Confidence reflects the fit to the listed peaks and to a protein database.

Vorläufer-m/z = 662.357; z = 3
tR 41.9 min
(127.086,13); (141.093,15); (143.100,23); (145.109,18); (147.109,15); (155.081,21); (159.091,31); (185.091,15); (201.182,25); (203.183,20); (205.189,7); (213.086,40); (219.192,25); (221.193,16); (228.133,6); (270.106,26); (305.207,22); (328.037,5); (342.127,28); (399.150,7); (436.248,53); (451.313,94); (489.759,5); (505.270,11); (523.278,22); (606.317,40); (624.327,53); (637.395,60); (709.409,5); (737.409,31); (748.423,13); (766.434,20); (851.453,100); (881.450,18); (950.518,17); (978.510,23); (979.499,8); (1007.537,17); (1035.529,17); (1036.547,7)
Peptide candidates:
1. (itraq8)-MSTLNVGPDEWK(itraq8) | 99%
PTMs: an iTRAQ 8-plex tag on the N-terminus and an iTRAQ 8-plex tag on K12 | Calculated mass: 1984.0549 Da | Cleavages seen: 11 of 11 | Precursor neutral mass: 1984.049 Da | Order not shown by the fragments: none
Interpreted peaks:
internal GP-CO	127.086
internal GP	155.081
Imm-W	159.091
internal PD-CO	185.091
internal PD	213.086
internal LN	228.133
internal GPD	270.106
tag ion	305.207
internal PDE	342.127
b1	436.248
y1	451.313
y5++	489.759
b2-H2O	505.270
b2	523.278
b3-H2O	606.317
b3	624.327
y2	637.395
a4	709.409
b4	737.409
y3-H2O	748.423
y3	766.434
b5	851.453
y4	881.450
b6	950.518
y5	978.510
b7	1007.537
y6	1035.529

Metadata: Cleavage enzyme: trypsin. Measured on Q Exactive.